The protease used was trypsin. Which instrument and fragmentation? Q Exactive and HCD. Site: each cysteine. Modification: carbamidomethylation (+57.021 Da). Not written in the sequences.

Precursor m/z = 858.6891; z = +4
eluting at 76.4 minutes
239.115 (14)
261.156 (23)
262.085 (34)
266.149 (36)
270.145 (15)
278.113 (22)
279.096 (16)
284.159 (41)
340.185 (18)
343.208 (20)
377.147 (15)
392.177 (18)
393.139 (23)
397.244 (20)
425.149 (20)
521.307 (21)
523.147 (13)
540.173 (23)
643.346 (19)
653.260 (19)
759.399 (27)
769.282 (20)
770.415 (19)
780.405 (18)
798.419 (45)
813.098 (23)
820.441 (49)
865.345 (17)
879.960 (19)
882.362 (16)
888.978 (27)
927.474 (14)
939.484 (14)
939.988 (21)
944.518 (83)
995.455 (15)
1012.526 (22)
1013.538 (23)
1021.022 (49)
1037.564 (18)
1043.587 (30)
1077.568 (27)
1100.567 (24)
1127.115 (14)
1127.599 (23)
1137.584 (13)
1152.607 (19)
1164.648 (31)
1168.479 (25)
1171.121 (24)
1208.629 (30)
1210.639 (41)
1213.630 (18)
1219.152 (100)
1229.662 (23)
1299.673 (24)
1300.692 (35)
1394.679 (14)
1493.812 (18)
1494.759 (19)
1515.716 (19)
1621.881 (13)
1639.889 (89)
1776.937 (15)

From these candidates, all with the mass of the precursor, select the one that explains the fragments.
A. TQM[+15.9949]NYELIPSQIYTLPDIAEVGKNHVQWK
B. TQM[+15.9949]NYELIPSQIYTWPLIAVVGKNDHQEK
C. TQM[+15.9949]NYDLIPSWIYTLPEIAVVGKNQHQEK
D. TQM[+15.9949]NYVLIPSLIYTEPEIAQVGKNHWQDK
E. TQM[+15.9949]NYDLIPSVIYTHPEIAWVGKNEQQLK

E, TQM[+15.9949]NYDLIPSVIYTHPEIAWVGKNEQQLK. The number of matched b and y ions is 1 for A, 1 for B, 7 for C, 1 for D and 19 for E.

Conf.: 0.99
Peaks accounted for: 759.399 -> y6, 944.518 -> y8, 1043.587 -> y9, 1229.662 -> y10, 1300.692 -> y11, 1639.889 -> y14, 820.441 -> y14 2+, 1776.937 -> y15, 888.978 -> y15 2+, 939.484 -> y16 2+, 1021.022 -> y17 2+, 1077.568 -> y18 2+, 1127.115 -> y19 2+, 1219.152 -> y21 2+, 813.098 -> y21 3+, 377.147 -> b3, 769.282 -> b6, 882.362 -> b7, 995.455 -> b8, 927.474 -> y8-NH3, 1621.881 -> y14-H2O, 879.960 -> y15-H2O 2+, 1012.526 -> y17-NH3 2+, 1210.639 -> y21-NH3 2+, 865.345 -> b7-NH3, 239.115 -> int TH, 262.085 -> int M[+15.9949]N, 266.149 -> int PSV-H2O, 278.113 -> int NY, 279.096 -> int YD, 284.159 -> int PSV, 340.185 -> int PEI, 393.139 -> int NYD, 397.244 -> int IPSV, 425.149 -> int M[+15.9949]NY, 540.173 -> int M[+15.9949]NYD, 939.988 -> y16 2+ M+1